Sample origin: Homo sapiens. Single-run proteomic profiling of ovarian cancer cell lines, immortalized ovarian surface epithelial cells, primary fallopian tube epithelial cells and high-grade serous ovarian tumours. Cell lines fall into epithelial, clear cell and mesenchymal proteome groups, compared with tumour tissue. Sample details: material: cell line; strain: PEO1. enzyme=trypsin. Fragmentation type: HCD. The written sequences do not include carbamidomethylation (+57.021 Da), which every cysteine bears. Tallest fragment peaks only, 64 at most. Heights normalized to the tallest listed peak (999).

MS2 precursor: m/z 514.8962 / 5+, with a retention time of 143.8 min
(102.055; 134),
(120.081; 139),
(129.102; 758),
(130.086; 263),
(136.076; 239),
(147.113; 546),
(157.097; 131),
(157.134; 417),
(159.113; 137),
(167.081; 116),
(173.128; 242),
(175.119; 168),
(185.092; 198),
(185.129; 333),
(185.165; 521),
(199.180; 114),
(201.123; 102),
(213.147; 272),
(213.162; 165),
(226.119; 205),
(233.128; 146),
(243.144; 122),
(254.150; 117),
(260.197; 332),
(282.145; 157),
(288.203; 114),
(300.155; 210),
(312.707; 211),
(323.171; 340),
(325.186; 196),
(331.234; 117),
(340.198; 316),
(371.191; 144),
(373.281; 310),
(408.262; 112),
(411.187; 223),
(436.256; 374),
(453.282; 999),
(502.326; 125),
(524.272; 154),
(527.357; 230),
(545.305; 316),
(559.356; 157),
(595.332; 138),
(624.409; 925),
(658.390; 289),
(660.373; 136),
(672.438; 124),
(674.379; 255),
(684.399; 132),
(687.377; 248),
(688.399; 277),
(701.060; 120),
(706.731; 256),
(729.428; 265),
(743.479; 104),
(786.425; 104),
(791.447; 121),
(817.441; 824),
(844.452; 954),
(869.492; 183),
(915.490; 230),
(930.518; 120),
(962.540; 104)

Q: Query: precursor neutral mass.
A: 2569.445 Da, found by subtracting 1.00728 from the m/z and multiplying the difference by 5.

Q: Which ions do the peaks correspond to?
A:
y1: 147.113
y2: 260.197
y3: 331.234
y5: 527.357
y6: 624.409
y6++: 312.707
y12++: 684.399
y14++: 791.447
y16++: 869.492
y18++: 962.540
y19+++: 674.379
y20+++: 706.731
b2: 243.144
b3: 340.198
b4: 453.282
y1-H2O: 129.102
y1-NH3: 130.086
b2-NH3: 226.119
b3-NH3: 323.171
b4-NH3: 436.256
int(PPS): 282.145
int(NPL): 325.186
int(GVVD): 371.191
immonium E: 102.055

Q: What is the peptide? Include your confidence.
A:
1) KNPLPPSVGVVDKKEETQPPVALK, 0.99

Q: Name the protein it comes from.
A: SERPINE1 mRNA-binding protein 1 (SERBP1, Q8NC51), residues 79 to 102.

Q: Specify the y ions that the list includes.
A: y1, y2, y3, y5, y6, y12, y14, y16, y18, y19 and y20.

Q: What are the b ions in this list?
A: b2, b3 and b4.

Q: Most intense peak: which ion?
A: The m/z 453.282 peak is b4, meaning the first 4 residues (KNPL), charge 1+.